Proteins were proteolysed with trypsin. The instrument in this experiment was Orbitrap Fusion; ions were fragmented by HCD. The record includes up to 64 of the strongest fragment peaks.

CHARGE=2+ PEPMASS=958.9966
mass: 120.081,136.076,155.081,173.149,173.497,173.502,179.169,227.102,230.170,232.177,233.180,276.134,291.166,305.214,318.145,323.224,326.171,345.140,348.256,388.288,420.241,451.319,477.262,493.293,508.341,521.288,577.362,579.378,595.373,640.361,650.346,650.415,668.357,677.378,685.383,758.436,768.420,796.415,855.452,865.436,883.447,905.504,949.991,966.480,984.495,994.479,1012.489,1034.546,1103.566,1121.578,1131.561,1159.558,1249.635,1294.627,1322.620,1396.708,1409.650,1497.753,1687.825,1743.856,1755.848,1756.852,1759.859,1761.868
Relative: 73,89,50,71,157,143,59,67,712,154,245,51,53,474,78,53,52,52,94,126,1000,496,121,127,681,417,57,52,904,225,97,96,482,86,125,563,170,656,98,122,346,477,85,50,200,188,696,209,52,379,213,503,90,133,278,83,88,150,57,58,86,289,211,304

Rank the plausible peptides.
[TMTpro]-DTFQSEFYSGK[TMTpro] (confidence 99%)

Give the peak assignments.
120.081 (imm F) | 136.076 (imm Y) | 276.134 (int FQ) | 305.214 (intact tag) | 345.140 (int QSE) | 420.241 (b1+) | 451.319 (y1+) | 493.293 (a2+) | 508.341 (y2+) | 521.288 (b2+) | 577.362 (y3-H2O+) | 595.373 (y3+) | 640.361 (a3+) | 650.346 (b3-H2O+) | 668.357 (b3+) | 758.436 (y4+) | 768.420 (a4+) | 796.415 (b4+) | 855.452 (a5+) | 865.436 (b5-H2O+) | 883.447 (b5+) | 905.504 (y5+) | 949.991 (precursor-H2O++) | 984.495 (a6+) | 994.479 (b6-H2O+) | 1012.489 (b6+) | 1034.546 (y6+) | 1103.566 (y7-H2O+) | 1121.578 (y7+) | 1131.561 (a7+) | 1159.558 (b7+) | 1249.635 (y8+) | 1294.627 (a8+) | 1322.620 (b8+) | 1396.708 (y9+) | 1409.650 (b9+) | 1497.753 (y10+)

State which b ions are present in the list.
b1, b2, b3, b4, b5, b6, b7, b8 and b9.

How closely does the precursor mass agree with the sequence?
Since the calculated m/z is 958.9979, the error works out to -1.4 ppm.